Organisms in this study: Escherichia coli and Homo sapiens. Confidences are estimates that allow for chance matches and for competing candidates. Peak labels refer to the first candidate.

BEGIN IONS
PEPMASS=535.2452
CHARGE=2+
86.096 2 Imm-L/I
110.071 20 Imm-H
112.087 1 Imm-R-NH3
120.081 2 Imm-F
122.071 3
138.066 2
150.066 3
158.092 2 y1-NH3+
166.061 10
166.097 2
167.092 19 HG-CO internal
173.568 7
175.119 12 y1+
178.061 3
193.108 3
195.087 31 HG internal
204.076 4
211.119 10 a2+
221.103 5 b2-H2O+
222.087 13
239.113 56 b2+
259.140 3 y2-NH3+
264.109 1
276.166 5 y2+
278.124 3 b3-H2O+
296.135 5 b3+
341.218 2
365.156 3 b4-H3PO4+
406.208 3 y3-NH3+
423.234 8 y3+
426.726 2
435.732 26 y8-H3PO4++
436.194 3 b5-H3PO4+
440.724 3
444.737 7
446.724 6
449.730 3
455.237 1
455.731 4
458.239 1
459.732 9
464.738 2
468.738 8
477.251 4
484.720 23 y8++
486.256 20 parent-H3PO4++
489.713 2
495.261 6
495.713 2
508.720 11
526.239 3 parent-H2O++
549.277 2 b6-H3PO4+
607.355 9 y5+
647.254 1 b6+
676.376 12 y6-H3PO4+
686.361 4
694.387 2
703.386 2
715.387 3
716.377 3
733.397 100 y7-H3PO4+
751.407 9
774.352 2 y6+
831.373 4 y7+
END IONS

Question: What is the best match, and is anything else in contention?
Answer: THGS[Phospho]ALFTR
Confidence: 0.99

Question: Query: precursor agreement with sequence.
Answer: Using the theoretical m/z of 535.2450, one obtains an error of +0.5 ppm.

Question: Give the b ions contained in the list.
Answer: b2, b3 and b6.

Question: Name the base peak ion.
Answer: The signal at m/z 733.397 corresponds to y7-H3PO4+, namely the last 7 residues (GSALFTR), charge 1+ after loss of phosphoric acid.